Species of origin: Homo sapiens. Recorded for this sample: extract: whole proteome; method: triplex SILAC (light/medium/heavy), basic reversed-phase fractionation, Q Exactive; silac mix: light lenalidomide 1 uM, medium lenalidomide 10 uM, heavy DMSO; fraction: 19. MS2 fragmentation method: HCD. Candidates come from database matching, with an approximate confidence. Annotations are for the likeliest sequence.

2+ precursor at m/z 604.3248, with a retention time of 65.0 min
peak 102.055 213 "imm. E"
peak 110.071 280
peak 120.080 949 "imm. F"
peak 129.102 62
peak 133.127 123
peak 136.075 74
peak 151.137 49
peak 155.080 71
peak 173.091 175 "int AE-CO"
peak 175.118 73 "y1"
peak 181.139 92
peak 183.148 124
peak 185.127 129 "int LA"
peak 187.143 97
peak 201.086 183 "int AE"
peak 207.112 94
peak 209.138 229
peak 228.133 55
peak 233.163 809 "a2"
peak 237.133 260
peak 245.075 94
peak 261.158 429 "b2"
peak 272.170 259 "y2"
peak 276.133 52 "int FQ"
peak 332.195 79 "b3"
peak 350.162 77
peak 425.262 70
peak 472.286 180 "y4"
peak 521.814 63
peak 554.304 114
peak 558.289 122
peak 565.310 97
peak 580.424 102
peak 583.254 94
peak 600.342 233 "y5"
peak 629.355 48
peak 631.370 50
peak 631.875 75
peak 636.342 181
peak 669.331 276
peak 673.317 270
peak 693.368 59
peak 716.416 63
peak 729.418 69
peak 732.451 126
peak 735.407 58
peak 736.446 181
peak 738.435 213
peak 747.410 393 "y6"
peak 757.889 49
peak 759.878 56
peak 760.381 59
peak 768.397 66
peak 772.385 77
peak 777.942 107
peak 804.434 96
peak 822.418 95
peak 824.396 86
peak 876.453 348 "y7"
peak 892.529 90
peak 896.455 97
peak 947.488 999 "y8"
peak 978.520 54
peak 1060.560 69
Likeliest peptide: FLAEFQSIPR (prob. 99%)
PTMs: none; Precursor error: -3.9 ppm; Intensity explained: 52%; Cleavages seen: 7 of 9; Protein: Receptor-type tyrosine-protein phosphatase C (PTPRC, P08575); Location: 653-662; Protein's organism: Homo sapiens; Precursor neutral mass: 1206.635 Da